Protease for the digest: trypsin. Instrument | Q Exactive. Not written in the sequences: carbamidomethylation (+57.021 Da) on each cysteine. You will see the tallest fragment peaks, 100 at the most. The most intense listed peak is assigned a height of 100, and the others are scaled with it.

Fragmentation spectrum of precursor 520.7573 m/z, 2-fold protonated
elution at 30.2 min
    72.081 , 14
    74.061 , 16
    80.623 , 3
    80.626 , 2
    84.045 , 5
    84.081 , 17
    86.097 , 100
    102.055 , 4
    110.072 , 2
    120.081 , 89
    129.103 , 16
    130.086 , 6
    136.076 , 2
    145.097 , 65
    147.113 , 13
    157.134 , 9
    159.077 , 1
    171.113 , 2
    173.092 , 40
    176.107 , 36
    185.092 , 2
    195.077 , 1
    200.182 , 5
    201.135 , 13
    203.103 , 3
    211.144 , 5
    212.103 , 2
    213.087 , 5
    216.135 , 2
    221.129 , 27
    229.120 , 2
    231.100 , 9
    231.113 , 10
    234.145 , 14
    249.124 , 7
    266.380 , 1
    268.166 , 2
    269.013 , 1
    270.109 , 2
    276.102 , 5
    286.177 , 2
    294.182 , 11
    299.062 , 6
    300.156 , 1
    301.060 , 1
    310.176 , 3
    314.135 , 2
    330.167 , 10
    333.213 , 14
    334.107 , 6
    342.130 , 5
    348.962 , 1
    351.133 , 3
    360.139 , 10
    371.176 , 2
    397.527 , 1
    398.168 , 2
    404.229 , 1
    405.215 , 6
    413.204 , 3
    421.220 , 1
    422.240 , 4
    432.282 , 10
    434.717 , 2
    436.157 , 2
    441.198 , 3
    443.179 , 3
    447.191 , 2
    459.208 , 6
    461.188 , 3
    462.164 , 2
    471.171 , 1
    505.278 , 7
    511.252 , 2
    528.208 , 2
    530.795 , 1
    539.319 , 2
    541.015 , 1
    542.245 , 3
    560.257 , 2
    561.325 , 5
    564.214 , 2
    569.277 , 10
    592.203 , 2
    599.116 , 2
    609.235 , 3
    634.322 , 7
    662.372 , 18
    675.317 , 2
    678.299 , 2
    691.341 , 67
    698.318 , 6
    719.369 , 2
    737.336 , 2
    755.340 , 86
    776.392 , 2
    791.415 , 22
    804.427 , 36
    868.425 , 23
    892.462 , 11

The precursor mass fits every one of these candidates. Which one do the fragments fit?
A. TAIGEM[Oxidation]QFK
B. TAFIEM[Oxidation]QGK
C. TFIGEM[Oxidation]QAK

TAIGEM[Oxidation]QFK, listed as A. The number of matched b and y ions is 10 for A, 4 for B and 2 for C.

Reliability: 0.99
Matched peaks: a1 at 74.06 | E-H2O immonium at 84.05 | K-NH3 immonium at 84.08 | L/I immonium at 86.10 | E immonium at 102.06 | F immonium at 120.08 | y1-H2O at 129.10 | y1-NH3 at 130.09 | a2 at 145.10 | y1 at 147.11 | IG internal at 171.11 | b2 at 173.09 | b3-H2O at 268.17 | M[Oxidation]Q internal at 276.10 | b3 at 286.18 | y2 at 294.18 | IGE internal at 300.16 | GEM[Oxidation] internal at 334.11 | y3-H2O at 404.23 | y3-NH3 at 405.22 | y3 at 422.24 | y7^2+ at 434.72 | IGEM[Oxidation] internal at 447.19 | GEM[Oxidation]Q internal at 462.16 | y4-CH4SO at 505.28 | y4 at 569.28 | y5-CH4SO at 634.32 | y6-CH4SO at 691.34 | y5 at 698.32 | y6-H2O at 737.34 | y6 at 755.34 | y7-CH4SO at 804.43 | y7 at 868.43
Likely also present: FTETEVVSK, 2+, precursor 520.27. Ions: y2 at 234.15 | b2 at 249.12 | y3 at 333.21 | y4 at 432.28 | y5 at 561.33 | y6 at 662.37 | y7 at 791.42 | y8 at 892.46